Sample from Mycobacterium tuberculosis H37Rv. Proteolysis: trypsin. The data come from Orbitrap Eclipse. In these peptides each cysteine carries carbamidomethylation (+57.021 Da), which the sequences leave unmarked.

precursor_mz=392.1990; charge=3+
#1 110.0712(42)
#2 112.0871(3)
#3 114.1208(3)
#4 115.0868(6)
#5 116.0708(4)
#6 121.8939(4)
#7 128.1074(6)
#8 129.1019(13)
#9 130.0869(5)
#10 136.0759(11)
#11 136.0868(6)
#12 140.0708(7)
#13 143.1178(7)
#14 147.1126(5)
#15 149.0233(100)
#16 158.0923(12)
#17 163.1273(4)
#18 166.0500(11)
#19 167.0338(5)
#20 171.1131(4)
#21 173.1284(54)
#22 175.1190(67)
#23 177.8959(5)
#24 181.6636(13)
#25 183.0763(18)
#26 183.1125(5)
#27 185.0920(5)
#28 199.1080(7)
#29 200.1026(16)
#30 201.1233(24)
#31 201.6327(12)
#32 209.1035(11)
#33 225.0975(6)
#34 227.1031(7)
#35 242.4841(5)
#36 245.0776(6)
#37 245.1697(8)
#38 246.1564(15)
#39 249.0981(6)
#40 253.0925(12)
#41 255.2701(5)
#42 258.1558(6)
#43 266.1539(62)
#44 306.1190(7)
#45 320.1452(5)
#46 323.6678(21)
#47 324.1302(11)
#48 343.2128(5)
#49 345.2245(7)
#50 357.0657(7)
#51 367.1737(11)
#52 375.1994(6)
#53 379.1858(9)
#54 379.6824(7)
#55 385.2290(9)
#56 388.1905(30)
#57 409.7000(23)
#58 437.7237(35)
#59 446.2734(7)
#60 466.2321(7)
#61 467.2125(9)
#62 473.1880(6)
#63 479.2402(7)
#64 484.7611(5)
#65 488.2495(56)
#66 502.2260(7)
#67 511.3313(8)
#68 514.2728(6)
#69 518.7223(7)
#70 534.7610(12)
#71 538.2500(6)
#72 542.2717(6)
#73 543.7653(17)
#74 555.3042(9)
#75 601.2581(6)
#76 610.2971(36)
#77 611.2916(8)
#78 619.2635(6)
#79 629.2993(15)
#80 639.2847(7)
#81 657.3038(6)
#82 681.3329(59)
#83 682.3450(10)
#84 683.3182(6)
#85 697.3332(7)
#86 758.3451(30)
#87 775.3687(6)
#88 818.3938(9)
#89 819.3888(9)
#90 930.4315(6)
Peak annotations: 175.1190 = y1 +R, 201.6327 = y3++ +AR, 266.1539 = y4++ +E, 323.6678 = y5++ +D, 775.3687 = y6 +E, 388.1905 = y6++, 437.7237 = y7++ +V, 488.2495 = y8++ +T, 200.1026 = b2 +AQ, 158.0923 = y1-NH3, 385.2290 = y3-NH3, 514.2728 = y4-NH3, 629.2993 = y5-NH3, 758.3451 = y6-NH3, 379.1858 = y6-H2O++, 479.2402 = y8-H2O++, 543.7653 = y9-NH3++, 183.0763 = b2-NH3, 473.1880 = internal VEDE, 112.0871 = immonium R-NH3
Best match: AQTVEDEARR (very strong, 99%)
Molecular formula: C46H79N17O19 | Calculated mass: 1173.5738 Da | Bonds covered: 7 of 9 | Specificity: one end was not made by the enzyme | Stretches of unproven order: A1-Q2, A8-R9